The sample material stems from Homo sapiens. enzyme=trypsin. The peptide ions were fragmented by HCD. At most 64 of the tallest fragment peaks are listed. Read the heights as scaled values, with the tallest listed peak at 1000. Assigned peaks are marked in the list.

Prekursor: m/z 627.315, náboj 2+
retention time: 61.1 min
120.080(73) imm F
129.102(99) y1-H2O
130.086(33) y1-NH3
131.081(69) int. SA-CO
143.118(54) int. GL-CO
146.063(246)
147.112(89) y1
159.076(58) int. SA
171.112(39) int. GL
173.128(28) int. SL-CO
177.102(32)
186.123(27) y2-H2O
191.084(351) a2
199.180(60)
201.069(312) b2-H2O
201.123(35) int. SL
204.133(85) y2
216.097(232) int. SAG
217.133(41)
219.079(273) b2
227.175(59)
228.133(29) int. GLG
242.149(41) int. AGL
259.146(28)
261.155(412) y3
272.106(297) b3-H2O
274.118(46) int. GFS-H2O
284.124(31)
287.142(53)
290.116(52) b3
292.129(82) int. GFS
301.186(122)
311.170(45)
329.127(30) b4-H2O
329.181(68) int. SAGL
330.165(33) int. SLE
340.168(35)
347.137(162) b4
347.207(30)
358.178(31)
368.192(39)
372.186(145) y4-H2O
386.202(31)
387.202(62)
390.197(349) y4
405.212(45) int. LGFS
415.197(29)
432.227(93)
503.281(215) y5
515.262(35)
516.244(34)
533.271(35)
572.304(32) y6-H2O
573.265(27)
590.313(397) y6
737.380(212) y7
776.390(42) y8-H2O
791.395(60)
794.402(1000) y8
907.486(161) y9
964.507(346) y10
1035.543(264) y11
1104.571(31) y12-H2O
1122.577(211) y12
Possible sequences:
- MSAGLGFSLEGGK | high
Elemental formula: C54H88N14O18S; Bond coverage: 12 of 12; Source protein: Pro-interleukin-16 (IL16, Q14005); Organism: Homo sapiens; Residues whose order the peaks leave open: none